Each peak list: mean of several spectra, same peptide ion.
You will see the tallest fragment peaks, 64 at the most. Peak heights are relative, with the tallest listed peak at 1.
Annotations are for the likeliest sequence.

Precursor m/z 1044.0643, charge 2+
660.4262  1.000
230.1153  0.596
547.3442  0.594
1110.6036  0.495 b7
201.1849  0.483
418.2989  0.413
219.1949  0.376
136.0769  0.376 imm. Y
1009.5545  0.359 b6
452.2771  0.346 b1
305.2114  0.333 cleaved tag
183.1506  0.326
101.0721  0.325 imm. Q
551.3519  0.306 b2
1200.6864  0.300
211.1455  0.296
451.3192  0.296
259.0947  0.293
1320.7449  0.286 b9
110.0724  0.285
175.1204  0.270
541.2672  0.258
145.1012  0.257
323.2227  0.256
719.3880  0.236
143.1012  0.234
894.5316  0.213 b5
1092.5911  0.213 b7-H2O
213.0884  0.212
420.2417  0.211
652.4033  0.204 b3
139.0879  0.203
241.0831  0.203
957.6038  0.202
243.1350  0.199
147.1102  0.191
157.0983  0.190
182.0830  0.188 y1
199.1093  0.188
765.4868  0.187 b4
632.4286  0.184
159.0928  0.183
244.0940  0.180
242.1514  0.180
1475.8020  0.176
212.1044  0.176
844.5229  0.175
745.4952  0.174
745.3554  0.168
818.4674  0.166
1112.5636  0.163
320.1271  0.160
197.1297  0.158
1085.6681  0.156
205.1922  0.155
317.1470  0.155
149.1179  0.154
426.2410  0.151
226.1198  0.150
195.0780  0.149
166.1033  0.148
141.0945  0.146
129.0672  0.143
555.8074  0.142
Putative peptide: (+304.21)-FVTLEDTPLIGVTQSY 0.99
Mods: an iTRAQ 8-plex tag on the N-terminus; Molecular formula: C89[13C]7H151N20[15N]O30; Theoretical neutral mass: 2086.1141 Da; Matched intensity: 24%; Bonds covered: 9 of 15; Residues whose order the peaks leave open: P8-L9, I10-S15

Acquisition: Organism of origin: Escherichia coli. Precursors were fragmented using HCD.